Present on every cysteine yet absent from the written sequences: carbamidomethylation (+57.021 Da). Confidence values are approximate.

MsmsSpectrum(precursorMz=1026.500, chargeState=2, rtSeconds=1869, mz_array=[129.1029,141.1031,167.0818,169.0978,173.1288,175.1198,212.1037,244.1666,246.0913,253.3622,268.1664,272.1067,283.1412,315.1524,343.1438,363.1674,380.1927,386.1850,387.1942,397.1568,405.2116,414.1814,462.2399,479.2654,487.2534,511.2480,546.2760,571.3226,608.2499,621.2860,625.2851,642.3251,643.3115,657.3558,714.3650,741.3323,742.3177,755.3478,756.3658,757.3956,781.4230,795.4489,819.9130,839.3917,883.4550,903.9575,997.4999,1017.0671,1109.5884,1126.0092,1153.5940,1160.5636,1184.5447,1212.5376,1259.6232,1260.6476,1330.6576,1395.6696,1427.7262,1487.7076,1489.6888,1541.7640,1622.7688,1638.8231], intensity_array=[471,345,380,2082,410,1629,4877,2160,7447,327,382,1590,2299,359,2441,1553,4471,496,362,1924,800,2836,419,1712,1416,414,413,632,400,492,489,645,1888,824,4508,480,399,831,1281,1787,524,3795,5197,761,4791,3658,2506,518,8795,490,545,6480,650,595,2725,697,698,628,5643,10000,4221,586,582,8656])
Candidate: MNPAPNPAVYNPEAVNEPK
Reliability: almost certain
Other candidates: -
Cleavages seen: 13 of 18; Precursor neutral mass: 2050.985 Da
Labelled peaks: 129.1029 = y1-H2O; 141.1031 = PA-CO internal; 169.0978 = PA internal; 212.1037 = NP internal; 244.1666 = y2; 246.0913 = b2; 268.1664 = PAV internal; 283.1412 = NPA internal; 315.1524 = a3; 343.1438 = b3; 380.1927 = NPAP internal; 386.1850 = a4; 397.1568 = b4-NH3; 414.1814 = b4; 479.2654 = PNPAV internal; 487.2534 = y4; 608.2499 = b6-NH3; 642.3251 = PNPAVY internal; 657.3558 = y6; 714.3650 = y13^2; 819.9130 = y15^2; 883.4550 = y8; 903.9575 = y17^2; 997.4999 = y9; 1160.5636 = y10; 1259.6232 = y11; 1330.6576 = y12; 1427.7262 = y13; 1541.7640 = y14; 1638.8231 = y15

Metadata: Taxon: Homo sapiens. Fragmentation technique: HCD.